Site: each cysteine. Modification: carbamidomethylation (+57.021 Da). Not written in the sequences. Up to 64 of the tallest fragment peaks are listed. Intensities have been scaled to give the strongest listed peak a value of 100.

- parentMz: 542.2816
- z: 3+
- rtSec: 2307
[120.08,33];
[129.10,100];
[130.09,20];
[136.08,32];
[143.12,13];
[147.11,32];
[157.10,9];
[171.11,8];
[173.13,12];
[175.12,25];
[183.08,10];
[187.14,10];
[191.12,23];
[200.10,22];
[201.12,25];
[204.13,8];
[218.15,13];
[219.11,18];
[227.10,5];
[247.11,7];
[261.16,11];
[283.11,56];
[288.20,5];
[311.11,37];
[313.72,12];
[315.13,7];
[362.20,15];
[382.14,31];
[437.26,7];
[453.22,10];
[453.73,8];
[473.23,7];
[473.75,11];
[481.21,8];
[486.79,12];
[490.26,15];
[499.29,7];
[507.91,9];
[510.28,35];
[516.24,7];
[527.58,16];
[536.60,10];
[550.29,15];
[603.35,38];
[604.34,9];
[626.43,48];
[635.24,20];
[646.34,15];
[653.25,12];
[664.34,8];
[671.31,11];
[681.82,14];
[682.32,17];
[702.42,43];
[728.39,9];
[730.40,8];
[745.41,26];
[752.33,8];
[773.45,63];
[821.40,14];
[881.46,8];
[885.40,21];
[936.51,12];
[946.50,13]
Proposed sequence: EVDHGDVKVEDLAAK
Chance of being right: 0.90
Modified residues: none; Elemental formula: C69H113N19O26; Backbone bonds with an ion: 7 of 14; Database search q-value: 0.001; Observed mass: 1623.823 Da; Residues the ladder does not order: E1-H4, G5-D6, E10-A13
Annotated peaks: 129.10: y1-H2O, 130.09: y1-NH3, 147.11: y1, 201.12: a2, 218.15: y2, 437.26: y8(2+), 481.21: b4, 486.79: y9(2+), 499.29: y5-H2O, 536.60: prec-NH3(3+), 635.24: b6-H2O, 646.34: y6, 653.25: b6, 728.39: y7-NH3, 745.41: y7, 752.33: b7

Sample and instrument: Enzyme: trypsin.